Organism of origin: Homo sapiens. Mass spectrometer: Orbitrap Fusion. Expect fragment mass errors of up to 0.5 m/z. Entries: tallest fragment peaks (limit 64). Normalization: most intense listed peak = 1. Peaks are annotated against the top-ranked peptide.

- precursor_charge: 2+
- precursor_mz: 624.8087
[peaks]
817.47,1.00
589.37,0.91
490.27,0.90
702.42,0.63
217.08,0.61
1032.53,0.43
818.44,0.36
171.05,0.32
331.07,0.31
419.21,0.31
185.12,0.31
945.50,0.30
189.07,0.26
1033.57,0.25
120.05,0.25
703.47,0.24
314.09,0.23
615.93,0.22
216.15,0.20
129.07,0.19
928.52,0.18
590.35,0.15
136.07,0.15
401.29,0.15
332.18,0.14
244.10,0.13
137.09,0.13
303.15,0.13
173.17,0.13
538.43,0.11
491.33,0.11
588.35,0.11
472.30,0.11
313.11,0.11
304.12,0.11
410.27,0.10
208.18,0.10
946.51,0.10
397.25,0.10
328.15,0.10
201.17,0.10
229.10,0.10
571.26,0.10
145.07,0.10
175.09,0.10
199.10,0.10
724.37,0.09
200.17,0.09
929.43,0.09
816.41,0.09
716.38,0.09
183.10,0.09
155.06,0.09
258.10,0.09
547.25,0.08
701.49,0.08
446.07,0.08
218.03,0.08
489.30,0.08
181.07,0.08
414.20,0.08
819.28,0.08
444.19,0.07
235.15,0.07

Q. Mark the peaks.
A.
y1	185.12
y2	332.18
y3	419.21
y4	490.27
y5	589.37
y6	702.42
y7	817.47
y8	945.50
y9	1032.53
b2	217.08
b3	304.12
b5	547.25
y2-H2O	314.09
y4-H2O	472.30
y8-NH3	928.52
b2-H2O	199.10
b4-H2O	414.20
a2	189.07
p-H2O(2+)	615.93
imm(F)	120.05
y4 13C	491.33
y5 13C	590.35
y6 13C	703.47
y7 13C	818.44
y8-NH3 13C	929.43
y8 13C	946.51
y9 13C	1033.57

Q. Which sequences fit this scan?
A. TDSQDLVASFR(+10.01) (prob. 0.99)

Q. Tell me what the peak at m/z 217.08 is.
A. m/z 217.08 is b2: the first 2 residues (TD), charge 1+.